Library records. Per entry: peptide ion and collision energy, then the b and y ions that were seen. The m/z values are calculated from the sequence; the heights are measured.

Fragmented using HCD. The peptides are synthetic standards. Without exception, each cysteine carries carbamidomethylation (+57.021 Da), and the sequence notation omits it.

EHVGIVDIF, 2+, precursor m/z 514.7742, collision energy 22
166.09 80 y1
267.11 1 b2
279.17 12 y2
318.18 1 b6^2+
366.18 2 b3
375.69 13 b7^2+
394.20 2 y3
423.20 1 b4
432.23 12 b8^2+
493.27 2 y4
536.28 10 b5
635.35 12 b6
750.38 100 b7
762.44 1 y7
863.46 95 b8

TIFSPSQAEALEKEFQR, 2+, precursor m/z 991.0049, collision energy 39
175.12 34 y1
215.14 100 b2
303.18 9 y2
362.21 17 b3
450.25 36 y3
510.78 3 y8^2+
579.29 22 y4
674.85 3 y11^2+
707.38 56 y5
718.36 6 y12^2+
766.89 6 y13^2+
836.43 36 y6
949.51 34 y7
1020.55 57 y8
1149.59 42 y9
1220.63 51 y10
1348.69 10 y11
1435.72 20 y12
1532.77 43 y13
1619.80 13 y14
1766.87 7 y15

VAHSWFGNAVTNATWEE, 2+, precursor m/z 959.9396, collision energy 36
148.06 15 y1
171.11 3 b2
277.10 23 y2
308.17 85 b3
395.20 63 b4
450.21 8 b8^2+
463.18 16 y3
485.73 24 b9^2+
581.28 46 b5
585.79 8 b11^2+
678.33 9 b13^2+
728.35 48 b6
785.37 18 b7
899.42 55 b8
970.45 100 b9
1069.52 43 b10
1170.57 8 b11
1284.61 8 b12
1338.60 4 y12
1355.65 8 b13

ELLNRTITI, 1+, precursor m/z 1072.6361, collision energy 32
243.13 57 b2
356.22 21 b3
603.38 20 y5
626.36 100 b5
717.43 25 y6
727.41 31 b6
830.51 20 y7
840.49 24 b7
941.54 83 b8
943.59 99 y8

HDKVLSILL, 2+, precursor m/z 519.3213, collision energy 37
132.10 44 y1
245.19 97 y2
253.09 92 b2
297.17 19 b5^2+
340.69 29 b6^2+
381.19 38 b3
397.23 27 b7^2+
453.77 3 b8^2+
480.26 59 b4
593.34 91 b5
680.37 95 b6
793.46 100 b7
906.54 6 b8

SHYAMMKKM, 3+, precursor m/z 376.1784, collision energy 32
150.06 20 y1
225.10 100 b2
278.15 47 y2
388.16 81 b3
406.25 26 y3
459.20 56 b4
537.29 18 y4
668.33 7 y5
739.37 7 y6

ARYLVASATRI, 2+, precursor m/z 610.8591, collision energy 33
132.10 10 y1
228.15 49 b2
389.25 7 y3
391.21 10 b3
460.29 11 y4
467.26 7 b9^2+
504.29 13 b4
545.31 80 b10^2+
547.32 36 y5
575.34 16 y10^2+
603.36 39 b5
618.36 80 y6
674.40 24 b6
717.43 70 y7
761.43 24 b7
830.51 42 y8
832.47 43 b8
933.52 25 b9
993.57 100 y9

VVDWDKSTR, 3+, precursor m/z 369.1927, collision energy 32
175.12 18 y1
199.14 6 b2
246.15 4 y4^2+
276.17 8 y2
303.66 6 y5^2+
314.17 1 b3
363.20 48 y3
396.70 40 y6^2+
454.22 47 y7^2+
491.29 75 y4
503.75 12 y8^2+
606.32 100 y5
792.40 24 y6
907.43 17 y7

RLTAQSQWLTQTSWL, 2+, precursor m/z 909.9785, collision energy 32
270.19 2 b2
318.18 60 y2
371.24 3 b3
405.21 3 y3
442.28 6 b4
486.26 27 b8^2+
506.26 8 y4
542.80 13 b9^2+
570.34 30 b5
593.32 18 b10^2+
634.32 7 y5
657.37 13 b6
707.88 11 b12^2+
785.43 67 b7
971.51 66 b8
1034.53 2 y8
1084.59 100 b9
1185.64 47 b10
1313.70 35 b11
1414.74 15 b12
1501.78 31 b13